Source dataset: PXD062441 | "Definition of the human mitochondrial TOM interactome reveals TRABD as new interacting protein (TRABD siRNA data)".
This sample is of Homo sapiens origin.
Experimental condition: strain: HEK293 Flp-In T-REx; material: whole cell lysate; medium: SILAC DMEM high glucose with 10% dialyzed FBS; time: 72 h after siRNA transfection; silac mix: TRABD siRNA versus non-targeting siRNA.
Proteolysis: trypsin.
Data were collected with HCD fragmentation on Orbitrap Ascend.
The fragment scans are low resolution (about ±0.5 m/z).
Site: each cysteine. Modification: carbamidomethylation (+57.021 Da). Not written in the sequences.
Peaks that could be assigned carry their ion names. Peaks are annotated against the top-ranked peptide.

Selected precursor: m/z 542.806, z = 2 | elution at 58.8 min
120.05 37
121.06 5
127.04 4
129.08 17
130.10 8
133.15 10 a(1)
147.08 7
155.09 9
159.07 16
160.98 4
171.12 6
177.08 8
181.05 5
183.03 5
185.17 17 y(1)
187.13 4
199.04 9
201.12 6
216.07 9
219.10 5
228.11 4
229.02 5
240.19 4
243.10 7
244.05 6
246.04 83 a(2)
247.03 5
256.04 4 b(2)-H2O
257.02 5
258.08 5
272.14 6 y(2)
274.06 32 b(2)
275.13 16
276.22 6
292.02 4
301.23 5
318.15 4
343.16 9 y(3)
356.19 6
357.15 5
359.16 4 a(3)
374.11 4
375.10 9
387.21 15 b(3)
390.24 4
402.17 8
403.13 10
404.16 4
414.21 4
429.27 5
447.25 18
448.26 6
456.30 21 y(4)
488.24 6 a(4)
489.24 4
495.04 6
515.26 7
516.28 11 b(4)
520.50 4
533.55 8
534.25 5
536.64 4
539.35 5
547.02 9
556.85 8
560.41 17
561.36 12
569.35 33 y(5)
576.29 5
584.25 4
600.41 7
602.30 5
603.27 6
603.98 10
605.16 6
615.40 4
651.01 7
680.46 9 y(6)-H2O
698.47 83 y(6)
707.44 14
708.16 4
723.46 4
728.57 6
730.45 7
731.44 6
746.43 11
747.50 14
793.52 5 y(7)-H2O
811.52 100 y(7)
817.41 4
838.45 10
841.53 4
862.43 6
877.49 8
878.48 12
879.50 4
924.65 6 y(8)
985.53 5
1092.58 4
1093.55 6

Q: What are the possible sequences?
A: CLIEILASR[Label:13C(6)15N(4)] [high]

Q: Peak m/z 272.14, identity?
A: The signal at m/z 272.14 is annotated y(2): the last 2 residues (SR), charge 1+.

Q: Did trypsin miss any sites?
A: Zero.

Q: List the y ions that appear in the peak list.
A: y1, y2, y3, y4, y5, y6, y7 and y8.

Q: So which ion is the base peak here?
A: That peak, m/z 811.52, is y(7): the last 7 residues (IEILASR), charge 1+.